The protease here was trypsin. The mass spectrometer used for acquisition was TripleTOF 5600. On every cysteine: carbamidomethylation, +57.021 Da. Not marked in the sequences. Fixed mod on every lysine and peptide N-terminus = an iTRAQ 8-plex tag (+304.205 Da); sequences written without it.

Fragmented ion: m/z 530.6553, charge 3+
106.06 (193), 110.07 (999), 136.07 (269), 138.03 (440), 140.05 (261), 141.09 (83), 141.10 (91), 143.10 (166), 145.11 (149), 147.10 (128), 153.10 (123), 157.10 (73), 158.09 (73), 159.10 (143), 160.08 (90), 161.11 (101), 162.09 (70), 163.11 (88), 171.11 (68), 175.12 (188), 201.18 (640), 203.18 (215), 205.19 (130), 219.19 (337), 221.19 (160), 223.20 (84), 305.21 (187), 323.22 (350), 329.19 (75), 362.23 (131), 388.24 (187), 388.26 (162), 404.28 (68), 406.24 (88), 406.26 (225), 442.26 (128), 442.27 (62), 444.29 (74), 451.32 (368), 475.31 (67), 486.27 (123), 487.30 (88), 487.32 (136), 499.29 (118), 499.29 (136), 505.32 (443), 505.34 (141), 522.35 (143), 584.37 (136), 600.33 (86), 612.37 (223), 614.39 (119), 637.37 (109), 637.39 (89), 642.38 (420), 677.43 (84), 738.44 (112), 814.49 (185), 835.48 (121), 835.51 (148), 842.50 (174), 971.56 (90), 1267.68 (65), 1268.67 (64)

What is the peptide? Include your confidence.
TVHIPTGEK
Match confidence: 0.99

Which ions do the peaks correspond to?
b_1 406.26 | y_1 451.32 | b_2-H2O 487.32 | b_2 505.32 | a_3 614.39 | y_3 637.37 | b_3 642.38 | y_4 738.44 | y_5 835.48